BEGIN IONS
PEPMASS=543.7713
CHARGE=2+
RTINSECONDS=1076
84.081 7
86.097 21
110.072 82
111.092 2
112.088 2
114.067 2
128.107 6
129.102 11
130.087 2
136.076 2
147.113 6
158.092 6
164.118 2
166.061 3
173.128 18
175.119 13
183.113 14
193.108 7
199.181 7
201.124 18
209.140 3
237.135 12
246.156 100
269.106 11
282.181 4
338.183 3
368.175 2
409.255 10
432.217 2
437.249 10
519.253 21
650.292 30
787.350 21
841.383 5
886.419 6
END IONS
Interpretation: VTVHMSADAR (confident)
Modifications: none
Molecular formula: C44H75N15O15S
Theoretical neutral mass: 1085.5288 Da
Protein: D-serine dehydratase (dsdA, Q8XCK5)
Protein positions: 186-195
Peak annotations:
ion	m/z
immonium H	110.072
immonium R-NH3	112.088
y1-NH3	158.092
a2	173.128
y1	175.119
b2-H2O	183.113
b2	201.124
int VH-CO	209.140
int VH	237.135
y2	246.156
int HM	269.106
b3-H2O	282.181
int TVH	338.183
int VHM	368.175
a4	409.255
y4	432.217
b4	437.249
y5	519.253
y6	650.292
y7	787.350
b8	841.383
y8	886.419

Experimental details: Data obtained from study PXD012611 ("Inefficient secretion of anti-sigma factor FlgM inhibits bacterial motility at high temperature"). Material from Escherichia coli was analysed. The sample: run type: fraction series; material: cells; pool: peptides of all growth temperatures (37°C and 42°C); extract: high pH reversed-phase peptide fraction. Proteolysis was carried out with trypsin. Run on Q Exactive.